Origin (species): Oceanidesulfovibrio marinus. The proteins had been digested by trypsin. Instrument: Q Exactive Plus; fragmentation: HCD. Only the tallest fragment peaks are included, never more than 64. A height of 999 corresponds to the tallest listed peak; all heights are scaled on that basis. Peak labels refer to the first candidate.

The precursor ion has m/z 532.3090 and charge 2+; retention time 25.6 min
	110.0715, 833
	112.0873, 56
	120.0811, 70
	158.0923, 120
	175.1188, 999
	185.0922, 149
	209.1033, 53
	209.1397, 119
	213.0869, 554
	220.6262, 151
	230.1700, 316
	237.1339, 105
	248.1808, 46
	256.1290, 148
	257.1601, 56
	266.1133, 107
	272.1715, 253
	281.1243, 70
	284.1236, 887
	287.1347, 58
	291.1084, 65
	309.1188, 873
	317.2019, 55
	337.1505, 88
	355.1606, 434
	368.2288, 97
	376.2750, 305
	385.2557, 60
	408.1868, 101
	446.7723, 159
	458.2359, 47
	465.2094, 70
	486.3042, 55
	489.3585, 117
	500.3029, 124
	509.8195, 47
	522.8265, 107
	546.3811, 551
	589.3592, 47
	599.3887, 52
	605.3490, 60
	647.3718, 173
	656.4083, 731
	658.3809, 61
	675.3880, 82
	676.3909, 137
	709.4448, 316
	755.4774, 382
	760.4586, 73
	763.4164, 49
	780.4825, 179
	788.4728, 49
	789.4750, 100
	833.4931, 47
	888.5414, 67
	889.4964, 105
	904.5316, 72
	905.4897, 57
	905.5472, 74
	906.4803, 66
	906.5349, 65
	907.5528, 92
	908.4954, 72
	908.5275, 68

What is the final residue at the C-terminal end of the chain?
Arginine, R.

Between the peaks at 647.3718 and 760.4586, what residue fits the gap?
A difference of 113.0868 is observed; it matches leucine or isoleucine (L/I), residue mass 113.0841.

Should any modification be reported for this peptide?
Yes. On the peptide: a TMT 6/10/11-plex tag on the N-terminus.

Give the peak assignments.
175.1188 [y1 +R] | 763.4164 [y6] | 500.3029 [b3 +(tmt)-AQA] | 647.3718 [b4 +F] | 760.4586 [b5 +L] | 889.4964 [b6 +E] | 158.0923 [y1-NH3] | 287.1347 [y2-NH3] | 112.0873 [imm R-NH3] | 120.0811 [imm F] | 230.1700 [tag ion]

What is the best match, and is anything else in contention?
(tmt)-AQAFLER - secure, 98%

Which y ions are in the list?
y1 and y6.

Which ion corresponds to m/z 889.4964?
Peak m/z 889.4964 -> b6: the first 6 residues (AQAFLE), charge 1+.

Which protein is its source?
Methyl-accepting transducer domain-containing protein (E8L03_04810, A0ABX6NE01), residues 14 to 20.

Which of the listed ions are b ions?
b3, b4, b5 and b6.